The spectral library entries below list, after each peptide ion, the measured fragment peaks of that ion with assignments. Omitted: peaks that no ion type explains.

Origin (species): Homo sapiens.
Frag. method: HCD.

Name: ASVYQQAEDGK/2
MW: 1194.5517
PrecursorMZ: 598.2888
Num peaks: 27
101.072 85 Q immonium
129.103 148 y1-18
130.087 72 y1-17
131.082 168 a2
136.077 608 Y immonium
147.114 106 y1
159.077 237 b2
187.109 96 y2-17
204.137 300 y2
235.145 258 int(VY-28)
240.136 642 b3-18
258.146 197 b3
263.141 85 int(VY)
292.131 249 int(YQ)
319.163 237 y3
448.207 183 y4
461.201 71 y8-17^2
469.716 122 y8^2
519.245 405 y5
629.293 131 y6-18
630.278 250 y6-17
647.303 435 y6
757.351 133 y7-18
758.336 386 y7-17
775.362 493 y7
938.425 999 y8
1037.500 155 y9
Confidence: very high, 99%

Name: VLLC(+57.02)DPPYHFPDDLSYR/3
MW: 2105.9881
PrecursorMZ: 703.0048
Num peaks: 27
120.081 65 F immonium
133.043 63 C(cam) immonium
136.076 189 Y immonium
175.119 170 y1
185.165 999 a2
213.160 622 b2
257.140 61 int(HF-28)
274.122 78 int(LC(+57.02))
276.065 209 int(C(+57.02)D)
285.134 84 int(HF)
301.130 64 int(YH)
358.176 142 int(PPY)
389.149 119 int(LC(+57.02)D)
398.182 100 int(PYH)
495.234 220 int(PPYH)
538.297 368 y4
575.269 117 y9^2
642.304 178 int(PPYHF)
653.324 272 y5
705.326 134 y11^2
753.853 969 y12^2
865.404 925 y7
1012.472 422 y8
1149.531 227 y9
1312.594 117 y10
1409.647 164 y11
1506.701 86 y12
Confidence: very high, 99%